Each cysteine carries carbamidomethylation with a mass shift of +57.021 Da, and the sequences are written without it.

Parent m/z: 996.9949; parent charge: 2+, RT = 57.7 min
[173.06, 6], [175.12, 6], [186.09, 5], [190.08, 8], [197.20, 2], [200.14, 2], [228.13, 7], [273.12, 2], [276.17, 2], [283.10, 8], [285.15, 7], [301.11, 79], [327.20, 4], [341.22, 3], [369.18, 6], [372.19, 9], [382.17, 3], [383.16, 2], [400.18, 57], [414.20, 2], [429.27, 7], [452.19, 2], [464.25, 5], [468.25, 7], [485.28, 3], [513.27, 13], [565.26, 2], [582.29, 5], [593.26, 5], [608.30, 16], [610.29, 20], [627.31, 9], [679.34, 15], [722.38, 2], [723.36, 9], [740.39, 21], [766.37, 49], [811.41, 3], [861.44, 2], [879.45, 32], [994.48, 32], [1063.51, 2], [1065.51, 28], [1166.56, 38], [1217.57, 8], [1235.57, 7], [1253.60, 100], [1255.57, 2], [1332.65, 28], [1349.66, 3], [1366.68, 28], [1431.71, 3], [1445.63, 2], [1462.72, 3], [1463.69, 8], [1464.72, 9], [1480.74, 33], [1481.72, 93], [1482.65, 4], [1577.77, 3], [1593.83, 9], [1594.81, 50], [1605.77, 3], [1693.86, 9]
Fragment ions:
173.06  b2
175.12  y1
186.09  internal-GQ
200.14  internal-QV-CO
228.13  internal-QV
273.12  a3
276.17  y2
283.10  b3-H2O
285.15  internal-GQV
301.11  b3
327.20  internal-VIN
341.22  internal-QVI
372.19  a4
382.17  b4-H2O
383.16  b4-NH3
400.18  b4
464.25  y4
485.28  a5
513.27  b5
608.30  y6
610.29  b6-NH3
627.31  b6
679.34  y7
722.38  b7-H2O
723.36  b7-NH3
740.39  b7
766.37  y8
861.44  y9-H2O
879.45  y9
994.48  y10
1065.51  y11
1166.56  y12
1235.57  y13-H2O
1253.60  y13
1349.66  y14-NH3
1366.68  y14
1462.72  y15-H2O
1463.69  y15-NH3
1480.74  y15
Rank 1: DGQVINLSTADISAGSSTTR [very strong]
Elemental formula: C80H137N25O34 | Monoisotopic mass: 1991.9760 Da | Error: -0.4 ppm | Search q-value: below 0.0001 | From protein: Cellular morphogenesis protein (SMACR_00426, A0A8S8ZSJ4) | Location: 242-261 | Organism: Sordaria macrospora

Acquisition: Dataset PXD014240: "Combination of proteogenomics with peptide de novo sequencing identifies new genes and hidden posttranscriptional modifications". The sample analysed here came from Sordaria macrospora. Sample details: strain: R19027 (wild type); genotype: wild type; genome: PRJNA391581; material: mycelium; time: 7 days; medium: BMM liquid medium; method: trypsin digestion, pH 8. Protease used: trypsin.